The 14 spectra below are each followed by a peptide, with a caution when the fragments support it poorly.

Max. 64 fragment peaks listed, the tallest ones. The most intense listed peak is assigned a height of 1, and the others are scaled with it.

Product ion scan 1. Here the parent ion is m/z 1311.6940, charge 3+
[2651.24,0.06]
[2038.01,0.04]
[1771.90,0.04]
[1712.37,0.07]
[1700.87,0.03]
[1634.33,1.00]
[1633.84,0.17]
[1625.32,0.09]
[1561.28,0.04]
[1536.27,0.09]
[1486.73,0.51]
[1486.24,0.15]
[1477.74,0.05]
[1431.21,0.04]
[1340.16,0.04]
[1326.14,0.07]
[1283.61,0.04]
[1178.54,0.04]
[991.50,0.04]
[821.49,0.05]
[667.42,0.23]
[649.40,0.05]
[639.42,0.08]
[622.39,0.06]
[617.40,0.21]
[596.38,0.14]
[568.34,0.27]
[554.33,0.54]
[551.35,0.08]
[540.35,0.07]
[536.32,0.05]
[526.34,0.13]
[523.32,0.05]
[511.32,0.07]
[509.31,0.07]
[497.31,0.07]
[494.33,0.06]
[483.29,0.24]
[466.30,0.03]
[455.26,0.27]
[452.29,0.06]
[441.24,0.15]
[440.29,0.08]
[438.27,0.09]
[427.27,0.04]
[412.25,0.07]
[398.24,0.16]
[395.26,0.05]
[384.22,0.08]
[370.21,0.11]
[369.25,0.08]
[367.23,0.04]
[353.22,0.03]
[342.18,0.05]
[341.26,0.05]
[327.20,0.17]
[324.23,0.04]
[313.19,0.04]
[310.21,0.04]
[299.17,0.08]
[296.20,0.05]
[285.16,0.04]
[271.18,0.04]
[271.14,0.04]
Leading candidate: unknown

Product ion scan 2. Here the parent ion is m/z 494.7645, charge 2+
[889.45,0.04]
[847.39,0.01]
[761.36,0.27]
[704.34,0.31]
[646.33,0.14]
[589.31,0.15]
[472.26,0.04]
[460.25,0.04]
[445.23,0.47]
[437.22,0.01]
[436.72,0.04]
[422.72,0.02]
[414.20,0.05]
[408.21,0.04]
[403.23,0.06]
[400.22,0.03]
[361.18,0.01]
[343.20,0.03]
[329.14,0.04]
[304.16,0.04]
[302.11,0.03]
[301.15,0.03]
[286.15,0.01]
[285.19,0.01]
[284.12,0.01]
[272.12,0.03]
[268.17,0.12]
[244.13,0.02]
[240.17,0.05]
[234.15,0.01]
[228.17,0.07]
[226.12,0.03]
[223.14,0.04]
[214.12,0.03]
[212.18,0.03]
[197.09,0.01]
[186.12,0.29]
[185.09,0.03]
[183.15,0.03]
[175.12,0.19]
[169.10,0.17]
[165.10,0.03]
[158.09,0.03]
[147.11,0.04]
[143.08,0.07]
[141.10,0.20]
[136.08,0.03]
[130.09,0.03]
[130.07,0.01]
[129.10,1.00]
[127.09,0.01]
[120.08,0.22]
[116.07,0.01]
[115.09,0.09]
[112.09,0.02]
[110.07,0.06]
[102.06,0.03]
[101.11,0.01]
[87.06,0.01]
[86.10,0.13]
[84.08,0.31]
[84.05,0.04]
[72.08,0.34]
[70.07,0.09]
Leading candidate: VK[+57.0215]DWVER (prob. 0.65); VKD[+57.0215]WVER (prob. 0.05)
Too few site-determining ions to place the modification firmly.
Peak assignments (best match):
72.08,immonium V
84.05,immonium E-H2O
102.06,immonium E
112.09,immonium R-NH3
158.09,y1-NH3+
175.12,y1+
268.17,b2-NH3+
285.19,b2+
286.15,y2-H2O+
304.16,y2+
400.22,b3+
403.23,y3+
436.72,y6-NH3++
445.23,y6++
589.31,y4+
704.34,y5+
889.45,y6+

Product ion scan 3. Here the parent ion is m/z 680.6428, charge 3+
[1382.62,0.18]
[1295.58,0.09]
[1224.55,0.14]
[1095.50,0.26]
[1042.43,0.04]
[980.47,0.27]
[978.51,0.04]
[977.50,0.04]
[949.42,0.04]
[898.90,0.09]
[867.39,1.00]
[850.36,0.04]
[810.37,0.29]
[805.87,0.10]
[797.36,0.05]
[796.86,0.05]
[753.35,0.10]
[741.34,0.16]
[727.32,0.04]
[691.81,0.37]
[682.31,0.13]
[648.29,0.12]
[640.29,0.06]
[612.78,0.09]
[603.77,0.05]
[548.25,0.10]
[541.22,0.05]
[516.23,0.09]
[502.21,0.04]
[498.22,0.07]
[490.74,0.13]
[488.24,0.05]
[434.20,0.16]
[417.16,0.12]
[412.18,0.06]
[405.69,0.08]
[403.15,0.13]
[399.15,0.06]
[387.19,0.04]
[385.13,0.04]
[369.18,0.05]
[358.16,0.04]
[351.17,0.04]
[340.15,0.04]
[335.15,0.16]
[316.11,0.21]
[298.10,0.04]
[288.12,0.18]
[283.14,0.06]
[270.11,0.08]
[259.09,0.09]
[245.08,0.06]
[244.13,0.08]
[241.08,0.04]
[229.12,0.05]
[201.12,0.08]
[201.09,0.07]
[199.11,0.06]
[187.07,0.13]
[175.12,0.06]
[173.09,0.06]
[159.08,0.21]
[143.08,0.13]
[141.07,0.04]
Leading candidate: AATGEEVSAEDLGGAD[-18.0106]LHC[+57.0215]R (prob. 0.85)
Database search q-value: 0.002; Organism: Homo sapiens; Order not shown by the fragments: G4-E5, D16-H18
Peak assignments:
141.07,int. TG-H2O
143.08,b2+
159.08,int. TG
173.09,int. AT
175.12,y1+
187.07,int. GE
201.09,int. AE
201.12,int. EV-CO
229.12,int. EV
241.08,int. EE-H2O
244.13,b3+
245.08,int. ED
259.09,int. EE
270.11,int. TGE-H2O
283.14,b4-H2O+
288.12,int. TGE
298.10,int. GEE-H2O
316.11,int. GEE
335.15,y2+
340.15,int. EEV-H2O
358.16,int. EEV
387.19,int. EVSA
403.15,int. SAED
405.69,y7++
412.18,b5-H2O+
417.16,int. TGEE
434.20,y8++
490.74,y9++
541.22,b6-H2O+
548.25,y10++
603.77,y11-H2O++
612.78,y11++
640.29,b7-H2O+
648.29,y12++
682.31,y5+
691.81,y13++
727.32,b8-H2O+
741.34,y14++
753.35,y6+
796.86,y15-H2O++
797.36,y15-H2O++ M+1
805.87,y15++
810.37,y7+
850.36,y8-NH3+
867.39,y8+
898.90,y17++
949.42,y18++
980.47,y9+
1042.43,b11-H2O+
1095.50,y10+
1224.55,y11+
1295.58,y12+
1382.62,y13+

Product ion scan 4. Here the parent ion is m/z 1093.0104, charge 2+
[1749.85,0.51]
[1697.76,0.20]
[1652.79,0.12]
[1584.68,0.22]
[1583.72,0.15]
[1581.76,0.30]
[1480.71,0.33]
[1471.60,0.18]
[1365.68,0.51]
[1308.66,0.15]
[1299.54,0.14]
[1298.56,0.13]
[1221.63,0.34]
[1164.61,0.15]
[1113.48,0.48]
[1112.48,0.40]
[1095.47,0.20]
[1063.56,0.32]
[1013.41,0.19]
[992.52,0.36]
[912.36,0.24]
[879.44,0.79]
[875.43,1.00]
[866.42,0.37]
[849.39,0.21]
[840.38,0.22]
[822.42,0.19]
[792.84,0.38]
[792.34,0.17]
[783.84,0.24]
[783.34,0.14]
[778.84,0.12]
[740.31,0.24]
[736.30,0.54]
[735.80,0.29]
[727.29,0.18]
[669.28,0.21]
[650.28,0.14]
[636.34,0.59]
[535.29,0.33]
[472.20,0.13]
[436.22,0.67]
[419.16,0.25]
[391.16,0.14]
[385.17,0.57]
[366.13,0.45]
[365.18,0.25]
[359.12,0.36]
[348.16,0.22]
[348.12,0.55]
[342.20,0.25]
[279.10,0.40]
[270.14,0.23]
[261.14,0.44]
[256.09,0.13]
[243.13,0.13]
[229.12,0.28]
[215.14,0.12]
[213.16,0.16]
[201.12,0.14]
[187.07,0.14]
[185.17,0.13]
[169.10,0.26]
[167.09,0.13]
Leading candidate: SVH[+57.0215]C[+57.0215]QAGDTVGEGDLLVELE (prob. 0.35)
Peak assignments:
169.10,b2-H2O+
243.13,y2-H2O+
261.14,y2+
669.28,b5+
727.29,b14-NH3++
735.80,b14++
740.31,b6+
783.34,b15-H2O++
783.84,b15-H2O++ M+1
792.34,b15++
912.36,b8+
1013.41,b9+
1112.48,b10+
1113.48,b10+ M+1
1298.56,b12+

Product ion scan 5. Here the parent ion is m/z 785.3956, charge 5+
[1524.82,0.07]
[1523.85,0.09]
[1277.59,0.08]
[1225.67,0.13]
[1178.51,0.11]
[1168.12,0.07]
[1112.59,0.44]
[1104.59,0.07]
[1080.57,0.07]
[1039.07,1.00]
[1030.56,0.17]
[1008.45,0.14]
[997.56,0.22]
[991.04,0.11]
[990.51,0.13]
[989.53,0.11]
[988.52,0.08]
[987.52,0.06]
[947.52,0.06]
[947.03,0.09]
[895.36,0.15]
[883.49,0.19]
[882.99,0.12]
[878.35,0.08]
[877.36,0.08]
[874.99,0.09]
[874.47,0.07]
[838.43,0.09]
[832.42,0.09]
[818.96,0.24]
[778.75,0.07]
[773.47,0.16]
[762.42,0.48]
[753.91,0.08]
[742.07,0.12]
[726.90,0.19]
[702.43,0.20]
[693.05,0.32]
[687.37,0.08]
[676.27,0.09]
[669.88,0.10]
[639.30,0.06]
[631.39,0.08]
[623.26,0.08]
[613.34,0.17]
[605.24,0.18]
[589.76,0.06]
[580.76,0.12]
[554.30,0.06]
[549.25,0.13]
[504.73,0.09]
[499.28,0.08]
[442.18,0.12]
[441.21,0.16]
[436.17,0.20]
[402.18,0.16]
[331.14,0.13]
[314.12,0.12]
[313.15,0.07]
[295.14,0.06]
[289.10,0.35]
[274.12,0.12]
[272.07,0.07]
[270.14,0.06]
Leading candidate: EMAQYASNITSVLC[+57.0215]QFPSQQIANILDSHAATLNRK isolated at M+3 (prob. 0.75); EMAQYASNITSVLC[+57.0215]Q[+0.9840]FPSQQIANILDSHAATLNRK isolated at M+2 (prob. 0.20)
Deamidation and a 13C precursor both add about 1 Da.
Organism: Homo sapiens
Peak assignments (best match):
274.12,int. LC[+57.0215]
289.10,int. C[+57.0215]Q
295.14,int. PSQ-H2O
313.15,int. PSQ
314.12,b3-H2O+
331.14,int. MAQ
402.18,int. LC[+57.0215]Q
436.17,int. C[+57.0215]QF
441.21,int. PSQQ
442.18,b4-H2O+
499.28,y9++
549.25,int. LC[+57.0215]QF
554.30,int. PSQQI
605.24,b5-H2O+
613.34,y11++
623.26,b5+
631.39,y5+
669.88,y12++
676.27,b6-H2O+
693.05,y19+++
702.43,y6+
726.90,y13++
742.07,y20+++
753.91,y14-NH3++
762.42,y14++
773.47,y7+
818.96,y15++
874.47,y16-NH3++
877.36,b8-H2O+
878.35,b8-NH3+
882.99,y16++
883.49,y16++ M+1
895.36,b8+
947.03,y17++
997.56,y9+
1008.45,b9+
1030.56,y19-NH3++
1039.07,y19++
1112.59,y10+
1168.12,y21-NH3++
1178.51,b11-H2O+
1225.67,y11+
1277.59,b12-H2O+
1523.85,y14+

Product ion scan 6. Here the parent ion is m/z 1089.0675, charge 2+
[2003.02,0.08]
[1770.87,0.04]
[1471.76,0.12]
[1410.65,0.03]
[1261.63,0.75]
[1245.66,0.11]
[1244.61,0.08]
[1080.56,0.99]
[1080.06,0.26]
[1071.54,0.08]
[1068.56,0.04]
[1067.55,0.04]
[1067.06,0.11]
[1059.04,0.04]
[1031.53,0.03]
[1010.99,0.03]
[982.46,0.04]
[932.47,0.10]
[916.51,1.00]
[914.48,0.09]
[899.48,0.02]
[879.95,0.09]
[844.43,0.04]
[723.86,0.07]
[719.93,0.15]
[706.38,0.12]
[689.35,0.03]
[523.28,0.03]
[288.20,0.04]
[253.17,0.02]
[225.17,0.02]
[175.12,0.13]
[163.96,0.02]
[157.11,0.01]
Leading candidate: [+27.9949]-KIHNANPELTDGQIQAMLR (prob. 0.65)
Peak assignments:
157.11,y1-H2O+
175.12,y1+
288.20,y2+
523.28,b9++
689.35,b6-NH3+
723.86,b13++
844.43,b15++
879.95,b16++
899.48,y8-NH3+
916.51,y8+
932.47,b8+
1031.53,y9+
1080.06,parent-H2O++
1080.56,parent-NH3++
1244.61,b11-NH3+
1245.66,y11+
1261.63,b11+
1471.76,y13+
1770.87,y16+
2003.02,b18+

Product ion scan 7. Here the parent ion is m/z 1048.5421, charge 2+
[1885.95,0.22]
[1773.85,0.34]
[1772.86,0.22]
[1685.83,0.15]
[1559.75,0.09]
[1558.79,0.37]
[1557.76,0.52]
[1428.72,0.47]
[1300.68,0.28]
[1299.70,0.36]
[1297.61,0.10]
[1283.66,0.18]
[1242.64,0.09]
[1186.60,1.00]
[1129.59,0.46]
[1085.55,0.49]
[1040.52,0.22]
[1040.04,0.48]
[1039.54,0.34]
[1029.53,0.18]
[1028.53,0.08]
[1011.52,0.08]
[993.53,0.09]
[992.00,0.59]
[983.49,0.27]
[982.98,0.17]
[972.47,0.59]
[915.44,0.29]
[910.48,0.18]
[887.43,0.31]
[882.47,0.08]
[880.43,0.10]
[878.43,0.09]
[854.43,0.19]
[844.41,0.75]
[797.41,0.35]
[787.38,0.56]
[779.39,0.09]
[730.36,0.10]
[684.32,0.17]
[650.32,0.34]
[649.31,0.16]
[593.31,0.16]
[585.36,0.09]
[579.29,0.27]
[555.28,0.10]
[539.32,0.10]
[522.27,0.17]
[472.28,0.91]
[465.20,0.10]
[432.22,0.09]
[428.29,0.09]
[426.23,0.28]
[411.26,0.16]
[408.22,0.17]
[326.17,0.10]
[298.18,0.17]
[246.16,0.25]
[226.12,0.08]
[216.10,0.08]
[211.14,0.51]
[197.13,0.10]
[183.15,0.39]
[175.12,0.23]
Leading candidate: IPLSQEEITLQGHAFE[+57.0215]AR (prob. 0.65); IPLSQEEITLQGH[+57.0215]AFEAR (prob. 0.25)
Too few site-determining ions to place the modification firmly.
Organism: Homo sapiens
Peak assignments (best match):
175.12,y1+
183.15,a2+
211.14,b2+
216.10,int. SQ
246.16,y2+
298.18,int. PLS
411.26,b4+
426.23,int. PLSQ
432.22,y3+
539.32,b5+
555.28,int. PLSQE
579.29,y4+
650.32,y5+
684.32,int. PLSQEE
779.39,y13++
787.38,y6+
797.41,b7+
844.41,y7+
878.43,y15-NH3++
910.48,b8+
972.47,y8+
982.98,y17-H2O++
983.49,y17-NH3++
992.00,y17++
993.53,b9-H2O+
1011.52,b9+
1039.54,parent-H2O++
1040.04,parent-NH3++
1085.55,y9+
1186.60,y10+
1299.70,y11+
1428.72,y12+
1557.76,y13+
1685.83,y14+
1772.86,y15+
1773.85,y15+ M+1
1885.95,y16+

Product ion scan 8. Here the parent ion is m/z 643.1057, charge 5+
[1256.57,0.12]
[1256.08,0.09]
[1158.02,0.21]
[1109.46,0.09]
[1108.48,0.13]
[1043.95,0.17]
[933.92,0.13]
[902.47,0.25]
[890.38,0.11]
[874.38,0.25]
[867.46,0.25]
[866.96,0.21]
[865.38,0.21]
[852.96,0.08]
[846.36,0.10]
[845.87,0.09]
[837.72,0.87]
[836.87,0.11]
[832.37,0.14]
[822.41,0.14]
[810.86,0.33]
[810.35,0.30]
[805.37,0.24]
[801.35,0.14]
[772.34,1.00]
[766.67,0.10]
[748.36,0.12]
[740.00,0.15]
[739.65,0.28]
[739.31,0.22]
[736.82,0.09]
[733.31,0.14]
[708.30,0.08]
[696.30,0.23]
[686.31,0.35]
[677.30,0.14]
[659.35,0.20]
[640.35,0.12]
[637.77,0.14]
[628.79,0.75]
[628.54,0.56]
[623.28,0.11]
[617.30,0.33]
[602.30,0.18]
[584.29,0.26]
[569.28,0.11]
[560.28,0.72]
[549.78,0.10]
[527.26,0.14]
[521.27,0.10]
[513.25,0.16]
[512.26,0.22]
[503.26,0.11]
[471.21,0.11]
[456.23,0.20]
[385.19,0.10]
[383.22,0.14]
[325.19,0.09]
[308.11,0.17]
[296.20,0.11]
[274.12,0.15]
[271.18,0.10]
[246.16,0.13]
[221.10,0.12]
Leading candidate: SIMAAAGVPVVEGYHGEDQSD[+57.0215]QC[+57.0215]LKEHAR (prob. 0.30); SIMAAAGVPVVEGYHGED[+57.0215]QSDQC[+57.0215]LKEHAR (prob. 0.30); SIMAAAGVPVVEGYHGE[+57.0215]DQSDQC[+57.0215]LKEHAR (prob. 0.05)
Too few site-determining ions to place the modification firmly.
Peak assignments (best match):
246.16,y2+
274.12,int. MAA
296.20,int. VPV
325.19,int. AGVP
383.22,y3+
385.19,b4-H2O+
456.23,b5-H2O+
512.26,y4+
521.27,y8++
527.26,b6-H2O+
584.29,b7-H2O+
602.30,b7+
640.35,y5+
677.30,y16+++
696.30,y17+++
772.34,y12++
805.37,y20+++
836.87,y13++
837.72,y21+++
865.38,y14++
933.92,y15++
1043.95,y17++
1108.48,y18++
1158.02,y19++
1256.08,y21++

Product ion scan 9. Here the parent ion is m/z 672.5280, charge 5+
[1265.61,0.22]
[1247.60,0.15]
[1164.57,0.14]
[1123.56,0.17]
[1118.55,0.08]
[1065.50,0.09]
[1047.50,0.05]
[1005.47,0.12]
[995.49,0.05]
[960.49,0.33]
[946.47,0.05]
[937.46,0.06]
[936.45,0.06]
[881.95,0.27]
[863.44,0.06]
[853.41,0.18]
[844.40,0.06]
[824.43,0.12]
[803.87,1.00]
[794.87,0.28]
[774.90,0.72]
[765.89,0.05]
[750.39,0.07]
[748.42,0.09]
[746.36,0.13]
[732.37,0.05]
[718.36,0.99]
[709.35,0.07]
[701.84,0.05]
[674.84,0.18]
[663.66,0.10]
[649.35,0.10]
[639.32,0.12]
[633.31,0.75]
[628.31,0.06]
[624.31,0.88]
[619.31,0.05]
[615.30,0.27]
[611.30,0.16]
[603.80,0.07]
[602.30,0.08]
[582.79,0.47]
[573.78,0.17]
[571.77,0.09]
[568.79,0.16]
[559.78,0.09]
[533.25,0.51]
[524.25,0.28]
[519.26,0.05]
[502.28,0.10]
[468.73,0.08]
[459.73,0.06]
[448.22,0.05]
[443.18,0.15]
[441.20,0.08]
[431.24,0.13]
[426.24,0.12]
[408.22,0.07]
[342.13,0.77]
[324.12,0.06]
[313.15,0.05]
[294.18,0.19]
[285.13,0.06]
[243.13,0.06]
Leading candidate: unidentified

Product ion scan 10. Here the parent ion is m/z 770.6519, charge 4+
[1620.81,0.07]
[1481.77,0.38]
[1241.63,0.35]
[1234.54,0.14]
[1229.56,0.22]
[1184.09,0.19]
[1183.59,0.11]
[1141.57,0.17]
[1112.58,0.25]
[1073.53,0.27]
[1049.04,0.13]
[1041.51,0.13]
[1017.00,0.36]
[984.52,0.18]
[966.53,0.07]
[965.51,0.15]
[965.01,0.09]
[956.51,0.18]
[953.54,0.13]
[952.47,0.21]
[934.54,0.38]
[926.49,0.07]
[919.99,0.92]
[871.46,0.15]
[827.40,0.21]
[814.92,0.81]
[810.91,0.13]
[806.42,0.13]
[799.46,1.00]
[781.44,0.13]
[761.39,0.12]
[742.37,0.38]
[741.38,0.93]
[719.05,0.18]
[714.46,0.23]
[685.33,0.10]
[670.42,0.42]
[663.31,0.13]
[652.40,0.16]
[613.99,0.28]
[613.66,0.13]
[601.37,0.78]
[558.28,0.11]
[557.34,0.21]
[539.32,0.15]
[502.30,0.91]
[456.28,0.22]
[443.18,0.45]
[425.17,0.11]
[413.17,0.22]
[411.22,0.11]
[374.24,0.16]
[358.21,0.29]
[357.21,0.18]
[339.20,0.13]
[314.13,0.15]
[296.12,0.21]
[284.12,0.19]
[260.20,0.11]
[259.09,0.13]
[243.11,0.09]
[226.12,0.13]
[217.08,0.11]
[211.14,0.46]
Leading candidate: KLDVTIEPSEEPLFPADELYGIVGANLK + a sodium ion in place of a proton (+21.982 Da) (site open) (prob. 0.90)
Organism: Homo sapiens
Peak assignments:
211.14,int. PL
217.08,int. SE
243.11,int. GAN
259.09,int. EE
260.20,y2+
284.12,int. PAD
296.12,int. EPS-H2O
314.13,int. EPS
339.20,b3-H2O+
357.21,b3+
358.21,int. PLF
374.24,y3+
443.18,int. EPSE
456.28,b4+
502.30,y5+
539.32,b5-H2O+
557.34,b5+
601.37,y6+
652.40,b6-H2O+
670.42,b6+
714.46,y7+
741.38,y14++
781.44,b7-H2O+
799.46,b7+
806.42,y15-NH3++
814.92,y15++
871.46,y16++
919.99,y17++
934.54,y9+
965.51,b9-H2O+
966.53,b9-NH3+
984.52,y18++
1017.00,b18++
1049.04,y19++
1073.53,b19++
1112.58,b10+
1183.59,b21++
1184.09,b21++ M+1
1241.63,b11+
1481.77,y14+

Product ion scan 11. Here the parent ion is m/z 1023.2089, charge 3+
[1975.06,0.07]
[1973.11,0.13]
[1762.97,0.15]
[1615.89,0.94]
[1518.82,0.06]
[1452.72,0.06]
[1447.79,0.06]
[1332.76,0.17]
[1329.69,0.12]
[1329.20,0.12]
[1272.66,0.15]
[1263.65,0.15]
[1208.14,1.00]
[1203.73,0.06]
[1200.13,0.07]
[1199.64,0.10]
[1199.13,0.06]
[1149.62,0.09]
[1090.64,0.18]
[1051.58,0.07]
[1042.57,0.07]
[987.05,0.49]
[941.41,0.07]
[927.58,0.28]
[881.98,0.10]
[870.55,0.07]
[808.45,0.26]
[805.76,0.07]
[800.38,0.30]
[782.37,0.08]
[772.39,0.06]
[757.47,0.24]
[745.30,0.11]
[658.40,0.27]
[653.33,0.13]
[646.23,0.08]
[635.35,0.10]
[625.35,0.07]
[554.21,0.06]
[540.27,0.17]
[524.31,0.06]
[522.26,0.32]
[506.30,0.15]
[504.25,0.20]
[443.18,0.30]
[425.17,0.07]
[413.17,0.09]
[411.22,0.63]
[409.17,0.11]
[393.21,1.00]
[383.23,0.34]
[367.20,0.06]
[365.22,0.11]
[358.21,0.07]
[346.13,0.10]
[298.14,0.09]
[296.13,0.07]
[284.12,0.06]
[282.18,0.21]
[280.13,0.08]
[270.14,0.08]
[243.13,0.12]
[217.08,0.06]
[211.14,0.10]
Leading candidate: LD[-18.0106]VTIEPSEEPLFPADELYGIVGANLKR (prob. 0.80); LDVT[-18.0106]IEPSEEPLFPADELYGIVGANLKR (prob. 0.05)
Too few site-determining ions to place the modification firmly.
Organism: Homo sapiens
Peak assignments (best match):
211.14,int. PL
217.08,int. SE
243.13,int. IE
280.13,int. D[-18.0106]VT-H2O
282.18,a3+
284.12,int. PAD
298.14,int. D[-18.0106]VT
346.13,int. SEE
358.21,int. PLF
383.23,a4+
393.21,b4-H2O+
411.22,b4+
413.17,int. PADE
443.18,int. EPSE
506.30,b5-H2O+
524.31,b5+
635.35,b6-H2O+
658.40,y6+
757.47,y7+
808.45,y15++
870.55,y8+
881.98,y16++
927.58,y9+
987.05,y18++
1042.57,y19-H2O++
1051.58,y19++
1090.64,y10+
1199.13,y22-H2O++
1199.64,y22-H2O++ M+1
1203.73,y11+
1208.14,y22++
1263.65,y23-H2O++
1272.66,y23++
1329.20,y24++
1332.76,y12+
1447.79,y13+
1452.72,b13+
1518.82,y14+
1615.89,y15+
1762.97,y16+
1973.11,y18+

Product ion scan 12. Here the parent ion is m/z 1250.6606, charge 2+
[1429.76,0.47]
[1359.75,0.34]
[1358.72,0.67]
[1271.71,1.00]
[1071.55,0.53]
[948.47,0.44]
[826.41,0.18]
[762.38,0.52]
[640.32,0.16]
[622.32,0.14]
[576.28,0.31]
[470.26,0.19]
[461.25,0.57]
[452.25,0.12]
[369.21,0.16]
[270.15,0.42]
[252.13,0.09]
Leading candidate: [+42.0106]-LNVTSTWNLASPLLSVSVDGTQR (prob. 0.40)
Peak assignments:
252.13,b2-H2O+
270.15,b2+
369.21,b3+
452.25,b4-H2O+
461.25,y4+
470.26,b4+
576.28,y5+
640.32,b6-H2O+
762.38,y7+
826.41,b7-H2O+
948.47,y9+
1071.55,b9+
1271.71,y12+
1358.72,y13+
1429.76,y14+

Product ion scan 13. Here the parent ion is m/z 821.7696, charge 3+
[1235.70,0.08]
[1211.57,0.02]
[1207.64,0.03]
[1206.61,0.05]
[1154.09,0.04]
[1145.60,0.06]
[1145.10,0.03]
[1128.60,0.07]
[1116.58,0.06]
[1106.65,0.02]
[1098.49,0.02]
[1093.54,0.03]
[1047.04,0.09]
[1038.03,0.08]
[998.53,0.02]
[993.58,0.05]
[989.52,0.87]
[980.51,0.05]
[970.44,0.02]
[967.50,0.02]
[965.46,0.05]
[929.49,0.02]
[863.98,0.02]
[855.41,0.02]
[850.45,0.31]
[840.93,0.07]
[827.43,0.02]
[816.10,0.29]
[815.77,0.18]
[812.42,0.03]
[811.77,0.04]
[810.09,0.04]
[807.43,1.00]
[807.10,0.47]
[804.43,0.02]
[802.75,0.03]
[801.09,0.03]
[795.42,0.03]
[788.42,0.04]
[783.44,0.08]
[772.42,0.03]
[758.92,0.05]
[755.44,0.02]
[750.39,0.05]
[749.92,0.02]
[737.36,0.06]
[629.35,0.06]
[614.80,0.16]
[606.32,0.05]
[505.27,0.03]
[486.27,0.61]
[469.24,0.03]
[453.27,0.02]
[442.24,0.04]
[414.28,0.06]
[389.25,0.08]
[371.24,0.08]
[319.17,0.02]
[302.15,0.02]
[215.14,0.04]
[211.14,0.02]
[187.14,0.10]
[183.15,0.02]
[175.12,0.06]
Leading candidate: TLRDPSLPLLELQDIMTSVSGR with a sodium ion in place of a proton (+21.982 Da) (unlocalised) (prob. 0.90)
Organism: Homo sapiens
Peak assignments:
175.12,y1+
183.15,int. LP-CO
187.14,a2+
211.14,int. LP
215.14,b2+
302.15,y3-NH3+
319.17,y3+
371.24,b3+
469.24,b4-NH3+
486.27,b4+
505.27,y5+
606.32,y6+
629.35,b11++
737.36,y7+
749.92,b13++
750.39,y20+++
755.44,a7+
783.44,b7+
807.43,b14++
815.77,parent-H2O+++
816.10,parent-NH3+++
840.93,y15++
850.45,y8+
863.98,b15++
929.49,b16++
980.51,y18-H2O++
989.52,y18++
993.58,b9+
1038.03,y19-H2O++
1047.04,y19++
1093.54,y10+
1106.65,b10+
1116.58,b20++
1145.10,b21++
1145.60,b21++ M+1
1206.61,y11+

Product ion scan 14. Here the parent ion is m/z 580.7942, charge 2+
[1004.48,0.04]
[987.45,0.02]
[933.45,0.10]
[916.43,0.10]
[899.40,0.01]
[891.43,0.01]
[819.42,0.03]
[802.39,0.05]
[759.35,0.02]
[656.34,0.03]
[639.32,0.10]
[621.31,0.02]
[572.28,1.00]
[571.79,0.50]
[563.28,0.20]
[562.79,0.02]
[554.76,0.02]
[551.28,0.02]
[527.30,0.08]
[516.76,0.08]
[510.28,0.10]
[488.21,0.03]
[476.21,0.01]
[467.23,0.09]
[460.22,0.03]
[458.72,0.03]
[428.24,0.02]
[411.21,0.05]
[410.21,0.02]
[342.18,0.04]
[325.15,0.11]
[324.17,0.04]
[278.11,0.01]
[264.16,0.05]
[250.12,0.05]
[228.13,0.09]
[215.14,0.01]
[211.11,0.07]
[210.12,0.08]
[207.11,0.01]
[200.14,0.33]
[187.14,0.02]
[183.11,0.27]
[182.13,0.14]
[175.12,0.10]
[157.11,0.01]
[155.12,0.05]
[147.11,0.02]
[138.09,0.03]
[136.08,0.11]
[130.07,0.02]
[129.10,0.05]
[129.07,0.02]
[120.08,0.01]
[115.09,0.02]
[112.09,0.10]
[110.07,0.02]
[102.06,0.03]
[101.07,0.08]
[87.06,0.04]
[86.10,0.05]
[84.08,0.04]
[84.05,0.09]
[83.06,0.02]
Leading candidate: QVNYEVD[-18.0106]RR (prob. 0.70)
Peak assignments:
84.05,immonium E-H2O
87.06,immonium N
101.07,a1+
102.06,immonium E
112.09,immonium R-NH3
136.08,immonium Y
157.11,y1-H2O+
175.12,y1+
200.14,a2+
210.12,b2-H2O+
211.11,b2-NH3+
228.13,b2+
250.12,int. NY-CO
264.16,y4++
278.11,int. NY
324.17,b3-H2O+
325.15,b3-NH3+
342.18,b3+
410.21,y6++
411.21,y3-NH3+
428.24,y3+
458.72,y7-NH3++
467.23,y7++
488.21,b4-NH3+
510.28,y4-NH3+
516.76,y8++
527.30,y4+
571.79,parent-H2O++
572.28,parent-NH3++
639.32,y5-NH3+
656.34,y5+
802.39,y6-NH3+
819.42,y6+
916.43,y7-NH3+
933.45,y7+

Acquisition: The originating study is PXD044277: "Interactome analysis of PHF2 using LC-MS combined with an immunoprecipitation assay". The sample comes from Homo sapiens. Experimental condition: strain: HepG2; material: cells; genotype: overexpression of Flag/SBP-tagged PHF2; extract: streptavidin affinity pull-down; treatment: bait: Flag/SBP-PHF2. enzyme=trypsin. Fragmentation was carried out by HCD, with Q Exactive as the instrument.